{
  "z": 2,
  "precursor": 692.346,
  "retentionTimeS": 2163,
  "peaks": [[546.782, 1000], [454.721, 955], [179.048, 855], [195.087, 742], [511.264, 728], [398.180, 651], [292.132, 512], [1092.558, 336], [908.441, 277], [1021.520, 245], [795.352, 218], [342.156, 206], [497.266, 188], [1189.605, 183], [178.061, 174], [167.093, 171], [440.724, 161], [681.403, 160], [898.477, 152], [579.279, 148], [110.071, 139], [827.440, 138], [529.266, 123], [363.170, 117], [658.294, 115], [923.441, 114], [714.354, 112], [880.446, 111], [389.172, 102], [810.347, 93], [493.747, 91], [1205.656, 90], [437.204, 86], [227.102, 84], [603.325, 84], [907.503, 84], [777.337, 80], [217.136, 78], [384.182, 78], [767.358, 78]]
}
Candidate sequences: {"GHFNTTHLLALC[Carbamidomethyl]": "confident"}
Modified residues: carbamidomethylation on C12; Theoretical neutral mass: 1382.6765 Da; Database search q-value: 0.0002; Cleavage: one end was not made by the enzyme; Order not shown by the fragments: G1-H2, N4-T5
Annotated peaks:
110.071,H immonium
167.093,a2
179.048,y1
195.087,b2
292.132,y2
342.156,b3
363.170,y3
389.172,b7-H2O²⁺
398.180,b7²⁺
454.721,b8²⁺
511.264,b9²⁺
546.782,b10²⁺
603.325,b11²⁺
658.294,b6
767.358,a7
777.337,b7-H2O
795.352,b7
827.440,y7
880.446,a8
908.441,b8
1021.520,b9
1092.558,b10
1189.605,y10

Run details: Synthetic tryptic peptide pools, 1 h LC gradient, Orbitrap Fusion Lumos, DDA with HCD, ion trap CID, ETD fragmentation methods. Conditions of this sample: run type: standard; material: synthetic tryptic peptide pool. Fragmentation method: HCD. No biological sample was used; the peptides were synthesised.